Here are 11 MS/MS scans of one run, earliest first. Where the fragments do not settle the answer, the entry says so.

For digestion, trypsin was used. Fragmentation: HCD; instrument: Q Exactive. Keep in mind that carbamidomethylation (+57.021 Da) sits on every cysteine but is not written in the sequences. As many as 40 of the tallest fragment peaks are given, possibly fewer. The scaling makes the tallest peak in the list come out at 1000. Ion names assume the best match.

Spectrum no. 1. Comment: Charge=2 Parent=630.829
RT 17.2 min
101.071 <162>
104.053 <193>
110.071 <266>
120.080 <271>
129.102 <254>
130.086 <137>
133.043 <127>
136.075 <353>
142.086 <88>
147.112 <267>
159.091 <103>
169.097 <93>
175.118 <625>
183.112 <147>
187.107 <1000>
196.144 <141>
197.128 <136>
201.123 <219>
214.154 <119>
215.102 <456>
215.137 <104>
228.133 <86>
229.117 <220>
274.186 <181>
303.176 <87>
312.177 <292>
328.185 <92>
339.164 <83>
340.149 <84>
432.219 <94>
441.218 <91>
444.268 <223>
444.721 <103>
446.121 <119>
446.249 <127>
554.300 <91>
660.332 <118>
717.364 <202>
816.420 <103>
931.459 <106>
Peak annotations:
147.112  y1 +K
229.117  b2 +ID
129.102  y1-H2O
130.086  y1-NH3
201.123  a2
133.043  C(cam) immonium
Proposed peptides:
1. IDCDADVVILK - low

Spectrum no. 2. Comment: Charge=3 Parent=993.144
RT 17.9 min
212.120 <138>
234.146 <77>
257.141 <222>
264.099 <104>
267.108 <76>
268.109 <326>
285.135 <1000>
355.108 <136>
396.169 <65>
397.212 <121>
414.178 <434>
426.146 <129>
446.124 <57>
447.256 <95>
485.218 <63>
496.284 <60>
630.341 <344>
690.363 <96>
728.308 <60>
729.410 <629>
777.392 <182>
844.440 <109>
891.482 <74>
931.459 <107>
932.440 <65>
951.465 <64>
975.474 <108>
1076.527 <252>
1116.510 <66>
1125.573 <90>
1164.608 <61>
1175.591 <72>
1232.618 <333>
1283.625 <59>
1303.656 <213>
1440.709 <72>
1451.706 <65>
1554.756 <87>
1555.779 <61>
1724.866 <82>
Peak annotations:
630.341  y6
729.410  y7 +V
844.440  y8 +D
975.474  y9 +M
1076.527  y10 +T
1175.591  y11 +V
1232.618  y12 +G
1303.656  y13 +A
1440.709  y14 +H
1554.756  y15 +N
1724.866  y17 +GI
931.459  y18(2+) +H
1125.573  y22(2+)
285.135  b2 +FH
414.178  b3 +E
485.218  b4 +A
728.308  b6 +QD
1116.510  b10
951.465  b18(2+)
396.169  b3-H2O
257.141  a2
267.108  HE internal
Proposed peptides:
1. FHEAQDGFAIHGINHAGVTMDVPAMVGR - high
Elemental formula: C130H197N39O38S2
Monoisotopic mass: 2976.4123 Da
Matched intensity: 70%
Cleavages seen: 16 of 27
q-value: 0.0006

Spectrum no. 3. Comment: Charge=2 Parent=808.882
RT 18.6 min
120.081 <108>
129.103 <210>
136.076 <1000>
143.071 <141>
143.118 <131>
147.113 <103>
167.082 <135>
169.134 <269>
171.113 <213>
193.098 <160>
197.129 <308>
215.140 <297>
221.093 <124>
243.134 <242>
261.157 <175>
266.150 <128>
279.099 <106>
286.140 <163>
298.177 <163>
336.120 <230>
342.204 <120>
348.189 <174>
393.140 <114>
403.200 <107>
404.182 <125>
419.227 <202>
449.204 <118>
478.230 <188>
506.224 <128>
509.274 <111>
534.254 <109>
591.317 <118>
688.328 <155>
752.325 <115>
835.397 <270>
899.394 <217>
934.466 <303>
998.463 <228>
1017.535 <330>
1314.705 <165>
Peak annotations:
147.113  y1 +K
261.157  y2 +N
348.189  y3 +S
752.325  y7
899.394  y8 +F
998.463  y9 +V
171.113  b2 +IG
449.204  b4 +YD
506.224  b5 +G
129.103  y1-H2O
143.118  a2
478.230  a5
286.140  DGI internal
336.120  GYD internal
393.140  GYDG internal
120.081  F immonium
136.076  Y immonium
Proposed peptides:
1. IGYDGIVFAMDSSNK - high
Elemental formula: C71H109N17O24S
Monoisotopic mass: 1615.7552 Da
Matched intensity: 46%
Cleavages seen: 9 of 14
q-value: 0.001

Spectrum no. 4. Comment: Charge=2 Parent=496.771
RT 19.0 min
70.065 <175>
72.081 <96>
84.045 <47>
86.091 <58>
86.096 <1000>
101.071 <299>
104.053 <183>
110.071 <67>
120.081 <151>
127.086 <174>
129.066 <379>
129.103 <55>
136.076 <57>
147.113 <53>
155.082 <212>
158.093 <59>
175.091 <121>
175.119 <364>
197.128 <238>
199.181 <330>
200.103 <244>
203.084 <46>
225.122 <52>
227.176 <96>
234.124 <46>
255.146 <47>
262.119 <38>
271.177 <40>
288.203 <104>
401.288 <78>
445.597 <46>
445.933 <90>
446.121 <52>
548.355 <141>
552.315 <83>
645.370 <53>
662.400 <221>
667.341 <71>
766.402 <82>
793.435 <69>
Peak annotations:
175.119  y1 +R
288.203  y2 +L
401.288  y3 +I
548.355  y4 +F
662.400  y5 +N
793.435  y6 +M
129.066  b2 +GA
200.103  b3 +A
158.093  y1-NH3
271.177  y2-NH3
645.370  y5-NH3
101.071  a2
175.091  AM-CO internal
199.181  IL-CO internal
203.084  AM internal
227.176  IL internal
234.124  NF-CO internal
262.119  NF internal
86.096  L/I immonium
104.053  M immonium
120.081  F immonium
Proposed peptides:
1. GAAMNFILR - high
Elemental formula: C44H73N13O11S
Monoisotopic mass: 991.5273 Da
Matched intensity: 70%
Cleavages seen: 7 of 8
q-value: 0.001

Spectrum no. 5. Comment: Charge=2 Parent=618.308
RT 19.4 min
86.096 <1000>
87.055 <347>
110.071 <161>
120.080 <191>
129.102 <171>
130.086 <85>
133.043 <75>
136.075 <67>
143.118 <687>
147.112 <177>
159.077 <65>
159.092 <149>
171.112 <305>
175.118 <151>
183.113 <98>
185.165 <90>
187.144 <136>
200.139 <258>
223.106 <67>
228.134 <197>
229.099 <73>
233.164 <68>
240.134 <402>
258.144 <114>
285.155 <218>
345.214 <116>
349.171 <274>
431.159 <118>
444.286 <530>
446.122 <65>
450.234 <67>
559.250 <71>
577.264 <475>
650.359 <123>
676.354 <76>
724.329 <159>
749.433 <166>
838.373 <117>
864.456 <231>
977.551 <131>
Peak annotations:
147.112  y1 +K
349.171  y3 +SD
577.264  y5 +PM
724.329  y6 +F
838.373  y7 +N
171.112  b2 +GL
285.155  b3 +N
129.102  y1-H2O
130.086  y1-NH3
559.250  y5-H2O
143.118  a2
200.139  LN-CO internal
228.134  LN internal
229.099  PM internal
431.159  PMSD internal
86.096  L/I immonium
87.055  N immonium
120.080  F immonium
Proposed peptides:
1. GLNLNFPMSDK - high
Elemental formula: C54H86N14O17S
Monoisotopic mass: 1234.6016 Da
Matched intensity: 61%
Cleavages seen: 7 of 10
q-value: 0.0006

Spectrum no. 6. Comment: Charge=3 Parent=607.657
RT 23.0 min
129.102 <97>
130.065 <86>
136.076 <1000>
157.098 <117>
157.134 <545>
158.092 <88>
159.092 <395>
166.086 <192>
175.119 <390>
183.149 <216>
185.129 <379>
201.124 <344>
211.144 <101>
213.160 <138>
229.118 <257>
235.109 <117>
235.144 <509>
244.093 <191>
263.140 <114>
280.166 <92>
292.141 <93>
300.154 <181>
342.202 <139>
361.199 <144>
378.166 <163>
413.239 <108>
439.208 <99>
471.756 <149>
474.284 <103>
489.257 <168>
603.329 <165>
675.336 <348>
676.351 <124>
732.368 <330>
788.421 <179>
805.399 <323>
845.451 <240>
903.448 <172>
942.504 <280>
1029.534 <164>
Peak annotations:
805.399  y7
263.140  b2 +YV
378.166  b3 +D
129.102  y1-H2O
235.144  a2
292.141  PGH internal
300.154  ALD internal
342.202  DLI internal
413.239  DLIA internal
439.208  PGHF internal
136.076  Y immonium
Proposed peptides:
1. YVDLIALDIPGHFYGK - low

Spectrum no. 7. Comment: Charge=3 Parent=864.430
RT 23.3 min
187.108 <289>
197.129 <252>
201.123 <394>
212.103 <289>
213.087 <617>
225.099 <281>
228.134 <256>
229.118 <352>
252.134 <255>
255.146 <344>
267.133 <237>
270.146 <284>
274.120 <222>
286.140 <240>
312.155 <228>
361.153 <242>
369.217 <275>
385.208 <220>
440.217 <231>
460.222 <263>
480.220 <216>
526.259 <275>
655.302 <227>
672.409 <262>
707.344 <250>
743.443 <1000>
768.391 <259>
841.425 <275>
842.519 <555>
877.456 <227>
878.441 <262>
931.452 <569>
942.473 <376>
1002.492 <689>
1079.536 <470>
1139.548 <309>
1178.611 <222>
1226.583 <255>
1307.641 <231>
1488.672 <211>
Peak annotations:
526.259  y4
655.302  y5 +E
768.391  y6 +L
931.452  y7 +Y
1002.492  y8 +A
1139.548  y9 +H
1226.583  y10 +S
1488.672  y12 +DF
707.344  b7
877.456  b9 +VA
Proposed peptides:
1. ALGHDNVVALIDFSHAYLESTYR - fairly high
Elemental formula: C117H175N31O36
Monoisotopic mass: 2590.2816 Da
Matched intensity: 25%
Cleavages seen: 10 of 22
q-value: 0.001

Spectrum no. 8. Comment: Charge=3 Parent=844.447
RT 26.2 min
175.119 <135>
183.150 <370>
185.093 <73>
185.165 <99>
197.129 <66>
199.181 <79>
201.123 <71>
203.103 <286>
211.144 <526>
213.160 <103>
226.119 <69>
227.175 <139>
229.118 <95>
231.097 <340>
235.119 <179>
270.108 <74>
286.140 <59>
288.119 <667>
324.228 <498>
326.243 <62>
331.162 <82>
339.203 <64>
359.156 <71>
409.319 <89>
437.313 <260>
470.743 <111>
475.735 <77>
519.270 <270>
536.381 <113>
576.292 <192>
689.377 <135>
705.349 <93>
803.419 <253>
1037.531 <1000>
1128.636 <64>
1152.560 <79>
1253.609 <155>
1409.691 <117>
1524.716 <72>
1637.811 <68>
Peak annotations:
175.119  y1 +R
519.270  y4 +ACL
576.292  y5 +G
689.377  y6 +L
803.419  y7 +N
470.743  y8(2+) +H
1037.531  y9 +P
1152.560  y10 +D
1253.609  y11 +T
1409.691  y13 +GV
705.349  y13(2+)
1524.716  y14 +D
1637.811  y15 +L
231.097  b2 +TE
288.119  b3 +G
359.156  b4 +A
270.108  b3-H2O
203.103  a2
331.162  a4
183.150  PL-CO internal
185.165  LV-CO internal
199.181  LL-CO internal
201.123  VT internal
211.144  PL internal
213.160  LV internal
226.119  GAP internal
227.175  LL internal
229.118  LD internal
235.119  PH internal
286.140  LDG internal
324.228  PLL internal
326.243  LLV internal
339.203  GAPL internal
437.313  PLLL internal
536.381  PLLLV internal
Proposed peptides:
1. TEGAPLLLVLDGVTDPHNLGACLR - high
Elemental formula: C110H183N31O35S
Monoisotopic mass: 2530.3214 Da
Matched intensity: 95%
Cleavages seen: 15 of 23
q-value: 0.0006

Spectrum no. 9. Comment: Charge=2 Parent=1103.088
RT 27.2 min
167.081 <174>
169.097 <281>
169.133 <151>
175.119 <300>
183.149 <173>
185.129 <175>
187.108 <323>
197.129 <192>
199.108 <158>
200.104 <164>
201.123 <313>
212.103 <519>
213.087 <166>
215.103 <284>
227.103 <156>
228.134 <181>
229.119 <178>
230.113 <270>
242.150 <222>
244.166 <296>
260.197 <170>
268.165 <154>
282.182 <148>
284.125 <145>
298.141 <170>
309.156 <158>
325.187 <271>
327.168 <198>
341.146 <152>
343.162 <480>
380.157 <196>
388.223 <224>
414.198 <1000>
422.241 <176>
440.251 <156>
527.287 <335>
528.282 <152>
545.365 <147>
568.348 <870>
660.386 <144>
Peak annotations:
260.197  y2 +LK
545.365  y5 +ATL
660.386  y6 +D
215.103  b2 +DV
343.162  b3 +Q
414.198  b4 +A
527.287  b5 +L
187.108  a2
Proposed peptides:
1. DVQALIQTAETIDFDATLLK - fairly high
Elemental formula: C98H161N23O34
Monoisotopic mass: 2204.1576 Da
Matched intensity: 28%
Cleavages seen: 7 of 19
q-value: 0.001

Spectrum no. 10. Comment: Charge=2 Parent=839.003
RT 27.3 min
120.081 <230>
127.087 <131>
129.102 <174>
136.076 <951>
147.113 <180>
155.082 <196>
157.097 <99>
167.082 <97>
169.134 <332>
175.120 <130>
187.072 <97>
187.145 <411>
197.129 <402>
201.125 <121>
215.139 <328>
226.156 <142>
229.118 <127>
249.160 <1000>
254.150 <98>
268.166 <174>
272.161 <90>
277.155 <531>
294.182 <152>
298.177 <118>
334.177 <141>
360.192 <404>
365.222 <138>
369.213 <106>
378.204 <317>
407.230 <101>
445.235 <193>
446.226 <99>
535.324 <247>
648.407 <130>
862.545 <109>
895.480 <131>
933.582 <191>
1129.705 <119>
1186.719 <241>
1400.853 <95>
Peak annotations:
147.113  y1 +K
294.182  y2 +F
365.222  y3 +A
535.324  y5 +GL
648.407  y6 +L
862.545  y8 +TL
933.582  y9 +A
1129.705  y11 +PV
1186.719  y12 +G
1400.853  y14 +TL
277.155  b2 +YI
378.204  b3 +T
129.102  y1-H2O
360.192  b3-H2O
249.160  a2
127.087  GP-CO internal
155.082  GP internal
169.134  PV-CO internal
187.145  IT-CO internal
197.129  PV internal
215.139  IT internal
254.150  GPV internal
268.166  LGP internal
272.161  TLG internal
369.213  TLGP internal
120.081  F immonium
136.076  Y immonium
Proposed peptides:
1. YITLGPVATLLGLAFK - high
Elemental formula: C82H133N17O20
Monoisotopic mass: 1675.9913 Da
Matched intensity: 82%
Cleavages seen: 11 of 15
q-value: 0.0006

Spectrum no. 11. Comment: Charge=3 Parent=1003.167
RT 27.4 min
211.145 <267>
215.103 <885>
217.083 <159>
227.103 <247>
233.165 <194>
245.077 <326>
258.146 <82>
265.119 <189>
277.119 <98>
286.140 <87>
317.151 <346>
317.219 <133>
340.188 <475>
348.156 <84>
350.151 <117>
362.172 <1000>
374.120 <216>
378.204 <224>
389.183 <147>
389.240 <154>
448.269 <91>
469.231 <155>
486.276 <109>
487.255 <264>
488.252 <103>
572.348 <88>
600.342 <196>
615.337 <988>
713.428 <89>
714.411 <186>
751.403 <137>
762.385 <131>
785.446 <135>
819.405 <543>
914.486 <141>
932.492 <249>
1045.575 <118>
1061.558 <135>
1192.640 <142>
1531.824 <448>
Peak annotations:
389.240  y3 +LEK
615.337  y5 +PE
714.411  y6 +V
785.446  y7 +A
914.486  y8 +E
1061.558  y9 +F
245.077  b2 +DE
374.120  b3 +E
258.146  y2-H2O
217.083  a2
286.140  VAD internal
340.188  PEL internal
348.156  FEA internal
469.231  PELE internal
486.276  PIFQ internal
Proposed peptides:
1. DEEAPIFQVADYGLVADLFEAVPELEK - fairly high
Elemental formula: C138H207N29O46
Monoisotopic mass: 3006.4750 Da
Matched intensity: 35%
Cleavages seen: 8 of 26
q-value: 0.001